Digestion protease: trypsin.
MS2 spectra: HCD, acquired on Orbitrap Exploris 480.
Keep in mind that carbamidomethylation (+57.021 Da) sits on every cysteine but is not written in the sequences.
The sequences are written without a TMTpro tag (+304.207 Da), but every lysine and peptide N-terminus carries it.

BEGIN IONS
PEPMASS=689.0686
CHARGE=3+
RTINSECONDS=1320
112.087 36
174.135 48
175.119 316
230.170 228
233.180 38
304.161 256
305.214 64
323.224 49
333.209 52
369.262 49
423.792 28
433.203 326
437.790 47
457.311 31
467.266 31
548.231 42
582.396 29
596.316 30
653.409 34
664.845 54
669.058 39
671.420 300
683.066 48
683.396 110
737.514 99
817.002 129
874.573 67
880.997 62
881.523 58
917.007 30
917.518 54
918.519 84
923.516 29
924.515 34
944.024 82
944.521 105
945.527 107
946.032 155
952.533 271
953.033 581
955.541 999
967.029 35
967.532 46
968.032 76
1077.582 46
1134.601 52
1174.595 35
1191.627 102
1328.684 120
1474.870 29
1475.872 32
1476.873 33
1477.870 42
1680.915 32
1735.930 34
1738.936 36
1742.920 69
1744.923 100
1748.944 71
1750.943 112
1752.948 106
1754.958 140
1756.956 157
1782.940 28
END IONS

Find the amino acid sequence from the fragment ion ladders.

Since the precursor at m/z 689.0686 has charge 3+, its neutral mass is 2064.184 Da.

The y ladder begins at 19.018 (water plus a proton) and is read from the C-terminus:
y1 175.119: +156.101 = R
y2 304.161: +129.042 = E
y3 433.203: +129.042 = E
y4 548.231: +115.028 = D
y6 1077.582: +529.351 = tentatively K(+304.21) + P, order unknown
y7 1134.601: +57.019 = G
y8 1191.627: +57.026 = G
y9 1328.684: +137.057 = H
The gap from the last y ion to the whole peptide (MH+) is 736.51, which corresponds to K(+304.21) with the terminal +304.21

b series read N-terminus first; origin at a proton (1.007):
b1 737.514: +736.507 = K(+304.21) with the terminal +304.21
b2 874.573: +137.059 = H

The steps fix KHGG[529.351 Da]DEER, where a mass stands for residues that they leave open.

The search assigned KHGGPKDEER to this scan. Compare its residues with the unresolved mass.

529.351 Da is PK[TMTpro], whose residues add up to 529.355.
Calculated mass 2064.190 Da; observed 2064.184 Da.

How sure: 0.99
Fragment annotation: 433.203: y(3)+, 175.119: y(1)+, 304.161: y(2)+, 817.002: b(7)++, 1328.684: y(9)+, 683.396: precursor-NH3+++, 1191.627: y(8)+, 737.514: b(1)+, 874.573: b(2)+, 305.214: tag ion, 881.523: b(8)++, 664.845: y(9)++, 1134.601: y(7)+, 369.262: b(1)++, 683.066: precursor-H2O+++, 437.790: b(2)++, 1077.582: y(6)+, 548.231: y(4)+, 112.087: imm R-NH3, 1174.595: y(8)-NH3+, 596.316: y(8)++